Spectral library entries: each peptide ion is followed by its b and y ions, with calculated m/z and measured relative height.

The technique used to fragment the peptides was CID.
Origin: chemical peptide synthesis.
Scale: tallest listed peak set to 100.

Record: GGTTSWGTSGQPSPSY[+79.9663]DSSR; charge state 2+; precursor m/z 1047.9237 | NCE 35
349.183 1 y3
464.210 3 y4
590.257 1 b6
707.240 1 y5
724.788 1 y13^2
748.326 2 b8
753.299 1 y14^2
794.272 2 y6
835.358 2 b9
846.339 10 y15^2
889.854 5 y16^2
891.324 27 y7
892.380 5 b10
940.378 4 y17^2
978.356 6 y8
990.902 2 y18^2
1020.438 28 b11
1075.409 100 y9
1117.491 2 b12
1204.523 7 b13
1260.489 14 y11
1347.521 15 y12
1388.608 2 b15
1448.569 6 y13
1505.590 15 y14
1631.637 2 b16
1691.670 2 y15
1746.664 4 b17
1778.702 1 y16

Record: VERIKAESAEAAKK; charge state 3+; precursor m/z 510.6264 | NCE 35
147.113 5 y1
173.626 3 y3^2
229.118 5 b2
275.208 5 y2
309.184 1 y6^2
313.703 5 b5^2
346.245 6 y3
349.221 21 b6^2
352.701 9 y7^2
385.219 18 b3
413.743 30 b7^2
417.282 29 y4
452.740 14 y9^2
457.259 14 b8^2
492.777 16 b9^2
498.303 24 b4
516.788 5 y10^2
546.325 26 y5
557.299 22 b10^2
573.330 2 y11^2
592.817 22 b11^2
617.362 23 y6
626.398 44 b5
628.336 45 b12^2
651.380 7 y12^2
692.383 100 b13^2
697.436 18 b6
704.394 49 y7
715.902 9 y13^2
826.478 18 b7
833.436 10 y8
904.473 7 y9
913.510 3 b8
984.547 6 b9
1113.590 7 b10
1184.627 8 b11
1255.664 15 b12

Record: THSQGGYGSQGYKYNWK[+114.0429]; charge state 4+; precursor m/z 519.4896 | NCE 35
224.121 1 y2^2
227.606 2 b4^2
239.114 5 b2
256.117 2 b5^2
261.156 9 y1
284.627 6 b6^2
326.146 2 b3
339.171 1 y6^3
358.179 5 y7^3
362.674 2 y4^2
366.159 14 b7^2
394.670 6 b8^2
400.865 11 y8^3
426.722 5 y5^2
429.875 16 y9^3
438.186 19 b9^2
447.235 9 y2
448.883 30 y10^3
451.206 2 b13^3
454.204 5 b4
502.215 33 b10^2
503.237 19 y11^3
505.560 12 b14^3
508.253 19 y6^2
511.226 100 b5
530.726 3 b11^2
536.764 46 y7^2
541.251 6 y13^3
543.574 5 b15^3
561.278 2 y3
568.247 15 b6
583.938 3 y14^3
600.793 18 y8^2
605.601 6 b16^3
612.257 3 b12^2
612.948 3 y15^3
644.309 22 y9^2
658.634 2 y16^3
672.820 52 y10^2
676.305 2 b13^2
724.341 2 y4
731.311 13 b7
754.352 28 y11^2
757.837 2 b14^2
782.863 3 y12^2
788.332 6 b8
811.373 4 y13^2
814.858 5 b15^2
852.436 2 y5
875.364 2 b9

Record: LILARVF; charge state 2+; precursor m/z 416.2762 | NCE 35
166.086 3 y1
227.175 38 b2
303.192 4 y5^2
333.737 1 b6^2
340.259 6 b3
359.734 11 y6^2
421.256 1 y3
492.293 13 y4
605.377 100 y5
666.466 5 b6
718.461 4 y6

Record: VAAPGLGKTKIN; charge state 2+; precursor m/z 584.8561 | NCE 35
171.113 2 b2
242.150 3 b3
246.145 3 y2
396.224 23 b5
398.240 3 b9^2
415.758 7 y8^2
464.285 79 y9^2
475.287 3 y4
499.803 25 y10^2
509.308 100 b6
518.829 28 b11^2
535.322 2 y11^2
566.330 15 b7
603.382 3 y5
660.404 5 y6
795.472 8 b9
830.509 3 y8
923.567 7 b10
927.562 13 y9
1036.651 3 b11

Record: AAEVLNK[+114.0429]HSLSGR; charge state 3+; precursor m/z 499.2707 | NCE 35
143.081 3 b2
232.140 1 y2
272.124 17 b3
319.172 8 y3
328.677 4 y6^2
371.193 13 b4
420.732 2 b7^2
432.257 12 y4
449.746 12 y7^2
484.277 18 b5
489.262 15 b8^2
506.768 20 y8^2
519.289 13 y5
532.778 3 b9^2
563.310 83 y9^2
589.320 6 b10^2
598.320 3 b6
612.844 100 y10^2
656.347 21 y6
677.365 89 y11^2
712.884 5 y12^2